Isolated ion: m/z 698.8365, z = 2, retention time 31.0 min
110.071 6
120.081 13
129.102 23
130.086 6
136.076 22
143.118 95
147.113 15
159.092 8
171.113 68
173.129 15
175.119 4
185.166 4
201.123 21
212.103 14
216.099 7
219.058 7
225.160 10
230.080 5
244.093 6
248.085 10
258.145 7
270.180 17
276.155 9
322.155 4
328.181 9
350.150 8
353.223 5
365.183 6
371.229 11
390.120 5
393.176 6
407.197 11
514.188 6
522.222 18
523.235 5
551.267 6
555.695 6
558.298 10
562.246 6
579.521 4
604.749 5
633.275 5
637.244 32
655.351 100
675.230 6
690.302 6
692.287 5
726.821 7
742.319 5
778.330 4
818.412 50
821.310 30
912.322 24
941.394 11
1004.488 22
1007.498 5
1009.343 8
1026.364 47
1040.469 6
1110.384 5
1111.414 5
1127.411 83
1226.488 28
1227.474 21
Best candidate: GTAYWYPPGSAAR
Match confidence: high
Could also be: none
Modified residues: none | Molecular formula: C65H89N17O18 | Calculated mass: 1395.6571 Da | Bonds covered: 5 of 12 | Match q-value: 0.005 | Protein: Transcription factor Gibbin (AHDC1, Q5TGY3) | Order not shown by the fragments: G1-Y4, P8-A12
Peak assignments:
m/z 136.076: imm(Y)
m/z 159.092: imm(W)
m/z 175.119: y1
m/z 212.103: b3-H2O
m/z 216.099: int. GSA
m/z 328.181: y7^2
m/z 365.183: a4
m/z 393.176: b4
m/z 558.298: y6
m/z 655.351: y7
m/z 742.319: b6
m/z 818.412: y8
m/z 1004.488: y9

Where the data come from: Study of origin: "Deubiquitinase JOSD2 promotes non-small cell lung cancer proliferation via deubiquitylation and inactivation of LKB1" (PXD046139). The biological material was derived from Homo sapiens. Experimental condition: material: cell lysate affinity pull-down. Digestion protease: trypsin. Instrument: Q Exactive Plus (fragmentation by HCD).